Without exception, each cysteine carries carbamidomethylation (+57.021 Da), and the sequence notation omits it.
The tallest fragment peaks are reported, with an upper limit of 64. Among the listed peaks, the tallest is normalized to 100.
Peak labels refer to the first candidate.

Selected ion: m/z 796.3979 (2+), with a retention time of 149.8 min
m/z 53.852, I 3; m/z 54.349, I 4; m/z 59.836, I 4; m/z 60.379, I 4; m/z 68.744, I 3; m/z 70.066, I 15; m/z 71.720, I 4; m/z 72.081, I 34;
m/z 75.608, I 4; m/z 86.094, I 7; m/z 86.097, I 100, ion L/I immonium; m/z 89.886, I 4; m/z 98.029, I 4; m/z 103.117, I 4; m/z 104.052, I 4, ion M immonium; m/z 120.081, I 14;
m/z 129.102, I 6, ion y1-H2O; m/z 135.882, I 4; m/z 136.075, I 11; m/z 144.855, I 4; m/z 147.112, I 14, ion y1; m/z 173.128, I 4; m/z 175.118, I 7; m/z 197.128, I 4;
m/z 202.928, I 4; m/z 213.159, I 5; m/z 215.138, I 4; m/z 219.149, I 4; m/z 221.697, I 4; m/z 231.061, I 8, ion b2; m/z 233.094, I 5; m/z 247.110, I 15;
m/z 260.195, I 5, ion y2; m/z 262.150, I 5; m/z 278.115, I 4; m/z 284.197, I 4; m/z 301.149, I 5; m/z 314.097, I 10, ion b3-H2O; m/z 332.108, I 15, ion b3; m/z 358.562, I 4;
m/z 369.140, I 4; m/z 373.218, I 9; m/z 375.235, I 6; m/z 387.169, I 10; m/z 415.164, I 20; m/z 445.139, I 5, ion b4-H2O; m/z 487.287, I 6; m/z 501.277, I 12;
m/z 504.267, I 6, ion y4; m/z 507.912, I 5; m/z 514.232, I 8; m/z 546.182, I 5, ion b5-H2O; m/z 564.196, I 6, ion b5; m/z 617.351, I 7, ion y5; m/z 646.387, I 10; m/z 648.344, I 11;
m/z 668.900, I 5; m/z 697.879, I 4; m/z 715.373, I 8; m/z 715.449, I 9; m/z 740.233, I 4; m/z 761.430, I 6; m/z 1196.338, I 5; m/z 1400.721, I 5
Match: DDTMTLGQIIDELK
Probability correct: 99%
Modifications: none
Elemental formula: C67H114N16O26S
Error: +0.1 ppm
Cleavages seen: 7 of 13
Protein: 2-oxoglutarate dehydrogenase, mitochondrial (CNAG_03674, J9VKN8)
Location: 197-210
Taxon: Cryptococcus neoformans
Observed mass: 1590.781 Da
Residues the ladder does not order: M4-T5, L6-I9, D11-E12

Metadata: The biological source of the sample is Cryptococcus neoformans VNI. The sample: strain: clinical isolate 2807 (VNI); material: cytoplasmic protein extract of yeast cells; medium: minimal medium. Protease: trypsin. Spectra were acquired on Q Exactive HF.